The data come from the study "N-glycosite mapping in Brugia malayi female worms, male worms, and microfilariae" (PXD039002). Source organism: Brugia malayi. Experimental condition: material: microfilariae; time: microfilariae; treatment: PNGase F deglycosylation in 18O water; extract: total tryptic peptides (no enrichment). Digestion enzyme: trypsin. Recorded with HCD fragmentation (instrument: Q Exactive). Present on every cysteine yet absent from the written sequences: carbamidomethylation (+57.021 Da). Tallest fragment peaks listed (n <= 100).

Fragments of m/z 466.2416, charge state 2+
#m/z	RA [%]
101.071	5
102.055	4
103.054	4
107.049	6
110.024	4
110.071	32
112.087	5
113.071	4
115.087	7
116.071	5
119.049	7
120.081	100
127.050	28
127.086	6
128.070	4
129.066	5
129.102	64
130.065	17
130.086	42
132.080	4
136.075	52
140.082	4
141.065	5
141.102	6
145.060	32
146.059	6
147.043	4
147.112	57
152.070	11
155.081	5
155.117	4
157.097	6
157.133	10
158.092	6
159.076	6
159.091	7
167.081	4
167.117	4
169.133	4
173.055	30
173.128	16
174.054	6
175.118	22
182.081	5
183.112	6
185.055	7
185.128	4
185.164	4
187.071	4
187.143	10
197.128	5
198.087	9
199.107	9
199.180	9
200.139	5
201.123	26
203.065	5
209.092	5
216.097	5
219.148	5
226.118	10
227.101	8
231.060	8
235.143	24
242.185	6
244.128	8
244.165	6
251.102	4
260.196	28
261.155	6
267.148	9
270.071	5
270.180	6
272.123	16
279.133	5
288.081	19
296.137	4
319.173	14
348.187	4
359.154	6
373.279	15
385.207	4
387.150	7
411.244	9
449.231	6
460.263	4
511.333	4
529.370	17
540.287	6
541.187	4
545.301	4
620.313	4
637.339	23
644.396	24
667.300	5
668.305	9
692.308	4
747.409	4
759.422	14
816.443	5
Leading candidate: DGDDGVILK
ID confidence: 99%
Chemical formula: C39H66N10O16
Theoretical neutral mass: 930.4658 Da
Mass error: +3.0 ppm
Intensity explained: 34%
Cleavages seen: 7 of 8
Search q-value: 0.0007
Order taken from the database: G5-V6
Identified fragments: y1 147.112; y2 260.196; y3 373.279; y5 529.370; y6 644.396; y7 759.422; y8 816.443; b2 173.055; b3 288.081; y1-H2O 129.102; y1-NH3 130.086; y2-H2O 242.185; b3-H2O 270.071; b6-H2O 541.187; a2 145.060; int GVI 270.180; int DGV 272.123; int DGVI 385.207; int DDGV 387.150